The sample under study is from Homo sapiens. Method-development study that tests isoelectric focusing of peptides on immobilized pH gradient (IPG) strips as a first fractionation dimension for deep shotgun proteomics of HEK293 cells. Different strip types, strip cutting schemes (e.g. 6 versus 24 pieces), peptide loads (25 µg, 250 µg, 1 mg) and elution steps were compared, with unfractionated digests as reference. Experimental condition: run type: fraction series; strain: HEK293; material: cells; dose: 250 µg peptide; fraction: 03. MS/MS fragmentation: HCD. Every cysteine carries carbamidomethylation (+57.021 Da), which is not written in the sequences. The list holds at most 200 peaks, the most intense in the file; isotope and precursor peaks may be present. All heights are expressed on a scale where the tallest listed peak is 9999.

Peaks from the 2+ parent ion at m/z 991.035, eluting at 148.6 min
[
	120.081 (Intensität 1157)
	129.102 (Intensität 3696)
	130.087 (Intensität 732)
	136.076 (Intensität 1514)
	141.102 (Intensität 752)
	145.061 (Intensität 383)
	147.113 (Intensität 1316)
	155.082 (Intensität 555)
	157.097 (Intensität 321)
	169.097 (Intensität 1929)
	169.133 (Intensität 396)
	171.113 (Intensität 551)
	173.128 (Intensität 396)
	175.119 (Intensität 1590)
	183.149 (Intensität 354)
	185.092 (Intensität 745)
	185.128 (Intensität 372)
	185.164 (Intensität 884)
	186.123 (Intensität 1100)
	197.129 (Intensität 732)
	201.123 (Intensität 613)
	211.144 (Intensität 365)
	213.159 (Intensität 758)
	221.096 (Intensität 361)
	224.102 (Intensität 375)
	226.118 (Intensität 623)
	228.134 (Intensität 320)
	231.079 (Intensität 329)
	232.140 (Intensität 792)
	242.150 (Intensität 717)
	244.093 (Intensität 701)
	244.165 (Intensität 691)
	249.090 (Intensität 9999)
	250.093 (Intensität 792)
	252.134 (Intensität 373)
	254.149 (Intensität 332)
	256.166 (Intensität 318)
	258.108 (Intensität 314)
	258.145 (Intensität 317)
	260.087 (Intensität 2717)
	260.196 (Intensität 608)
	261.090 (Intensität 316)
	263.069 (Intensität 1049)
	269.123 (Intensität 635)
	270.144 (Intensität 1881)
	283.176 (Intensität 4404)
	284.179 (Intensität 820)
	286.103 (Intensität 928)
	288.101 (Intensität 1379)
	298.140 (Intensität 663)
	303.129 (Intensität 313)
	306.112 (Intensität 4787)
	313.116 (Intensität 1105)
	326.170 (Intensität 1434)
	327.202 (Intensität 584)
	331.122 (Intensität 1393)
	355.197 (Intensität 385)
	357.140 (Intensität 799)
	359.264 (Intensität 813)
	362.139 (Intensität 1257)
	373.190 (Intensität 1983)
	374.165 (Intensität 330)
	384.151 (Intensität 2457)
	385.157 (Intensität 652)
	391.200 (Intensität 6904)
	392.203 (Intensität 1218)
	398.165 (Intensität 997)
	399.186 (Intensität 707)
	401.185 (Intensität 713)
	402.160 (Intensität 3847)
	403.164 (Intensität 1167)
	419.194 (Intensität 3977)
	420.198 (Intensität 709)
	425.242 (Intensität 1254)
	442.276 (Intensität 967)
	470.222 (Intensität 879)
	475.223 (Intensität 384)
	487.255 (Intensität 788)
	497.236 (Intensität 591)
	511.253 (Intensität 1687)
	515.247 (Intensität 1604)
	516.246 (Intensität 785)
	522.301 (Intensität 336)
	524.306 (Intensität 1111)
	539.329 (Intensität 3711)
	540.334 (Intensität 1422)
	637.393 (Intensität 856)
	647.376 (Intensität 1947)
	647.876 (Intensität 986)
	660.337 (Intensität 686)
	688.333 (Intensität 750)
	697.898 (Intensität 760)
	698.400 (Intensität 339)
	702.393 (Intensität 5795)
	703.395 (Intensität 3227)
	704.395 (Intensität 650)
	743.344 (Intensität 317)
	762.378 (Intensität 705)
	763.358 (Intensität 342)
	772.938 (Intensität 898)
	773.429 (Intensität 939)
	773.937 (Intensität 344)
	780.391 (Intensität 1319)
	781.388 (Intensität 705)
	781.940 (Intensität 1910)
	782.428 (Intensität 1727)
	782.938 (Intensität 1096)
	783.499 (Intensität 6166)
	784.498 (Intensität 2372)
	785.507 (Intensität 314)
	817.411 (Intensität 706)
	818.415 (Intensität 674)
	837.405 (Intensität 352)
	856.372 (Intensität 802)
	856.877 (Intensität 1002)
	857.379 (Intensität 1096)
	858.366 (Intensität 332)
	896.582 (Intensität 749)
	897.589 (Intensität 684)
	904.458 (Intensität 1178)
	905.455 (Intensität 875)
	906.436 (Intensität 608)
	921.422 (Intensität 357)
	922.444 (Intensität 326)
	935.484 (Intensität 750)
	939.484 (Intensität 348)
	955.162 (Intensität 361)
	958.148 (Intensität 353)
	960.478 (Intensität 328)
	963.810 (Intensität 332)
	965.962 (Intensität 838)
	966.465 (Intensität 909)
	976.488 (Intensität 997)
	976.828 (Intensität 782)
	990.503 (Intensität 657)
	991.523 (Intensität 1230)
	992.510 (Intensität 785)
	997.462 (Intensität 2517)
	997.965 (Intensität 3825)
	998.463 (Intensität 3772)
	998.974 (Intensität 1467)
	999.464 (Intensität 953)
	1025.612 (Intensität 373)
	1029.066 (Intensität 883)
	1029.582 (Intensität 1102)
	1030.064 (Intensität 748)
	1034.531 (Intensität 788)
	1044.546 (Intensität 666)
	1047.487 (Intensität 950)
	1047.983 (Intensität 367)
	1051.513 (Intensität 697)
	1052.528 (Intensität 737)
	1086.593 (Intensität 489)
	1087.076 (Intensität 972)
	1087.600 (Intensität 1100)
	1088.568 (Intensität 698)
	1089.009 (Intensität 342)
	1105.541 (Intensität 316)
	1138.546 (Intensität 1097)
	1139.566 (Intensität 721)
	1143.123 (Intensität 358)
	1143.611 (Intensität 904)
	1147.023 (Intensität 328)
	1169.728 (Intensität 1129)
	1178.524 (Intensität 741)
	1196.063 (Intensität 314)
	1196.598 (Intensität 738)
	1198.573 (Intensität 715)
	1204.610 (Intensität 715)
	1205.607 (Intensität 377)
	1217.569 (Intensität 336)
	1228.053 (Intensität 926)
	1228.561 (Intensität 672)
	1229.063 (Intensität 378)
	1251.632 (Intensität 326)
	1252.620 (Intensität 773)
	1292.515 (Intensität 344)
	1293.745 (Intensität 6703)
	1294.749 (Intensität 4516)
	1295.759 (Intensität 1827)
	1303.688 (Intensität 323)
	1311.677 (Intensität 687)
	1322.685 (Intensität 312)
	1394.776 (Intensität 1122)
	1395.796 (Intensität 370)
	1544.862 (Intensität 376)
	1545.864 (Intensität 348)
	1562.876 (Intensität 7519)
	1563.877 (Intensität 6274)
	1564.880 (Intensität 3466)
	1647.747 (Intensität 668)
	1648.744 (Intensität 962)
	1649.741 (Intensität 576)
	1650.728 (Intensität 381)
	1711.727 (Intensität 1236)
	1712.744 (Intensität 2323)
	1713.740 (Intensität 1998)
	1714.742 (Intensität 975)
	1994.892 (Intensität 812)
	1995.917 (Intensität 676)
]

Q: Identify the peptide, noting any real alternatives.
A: M(ox)TGIPATPGNEIPVEVVLK (almost certain, 99%)

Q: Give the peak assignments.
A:
* 147.11 = y1+
* 260.20 = y2+
* 359.26 = y3+
* 783.50 = y7+
* 896.58 = y8+
* 1025.61 = y9+
* 1293.75 = y12+
* 647.38 = y12++
* 1394.78 = y13+
* 697.90 = y13++
* 1562.88 = y15+
* 781.94 = y15++
* 249.09 = b2+
* 306.11 = b3+
* 419.19 = b4+
* 688.33 = b7+
* 1198.57 = b12+
* 129.10 = y1-H2O+
* 130.09 = y1-NH3+
* 1544.86 = y15-H2O+
* 772.94 = y15-H2O++
* 773.43 = y15-NH3++
* 185.09 = b2-CH4SO+
* 231.08 = b2-H2O+
* 288.10 = b3-H2O+
* 355.20 = b4-CH4SO+
* 401.19 = b4-H2O+
* 221.10 = a2+
* 391.20 = a4+
* 660.34 = a7+
* 252.13 = int. PAT-H2O
* 269.12 = int. PGN
* 270.14 = int. PAT
* 326.17 = int. PVE
* 398.17 = int. PGNE
* 425.24 = int. PVEV
* 511.25 = int. PGNEI
* 524.31 = int. PVEVV
* 637.39 = int. PVEVVL
* 250.09 = b2+ 13C
* 392.20 = a4+ 13C
* 420.20 = b4+ 13C
* 647.88 = y12++ 13C
* 698.40 = y13++ 13C
* 773.94 = y15-NH3++ 13C
* 784.50 = y7+ 13C
* 785.51 = y7+ 13C2
* 897.59 = y8+ 13C
* 1294.75 = y12+ 13C
* 1295.76 = y12+ 13C2
* 1545.86 = y15-H2O+ 13C
* 1563.88 = y15+ 13C
* 1564.88 = y15+ 13C2

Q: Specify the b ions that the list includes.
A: b2, b3, b4, b7 and b12.

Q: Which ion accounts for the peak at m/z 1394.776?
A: Identity of m/z 1394.776: y13+ - the last 13 residues (TPGNEIPVEVVLK), charge 1+.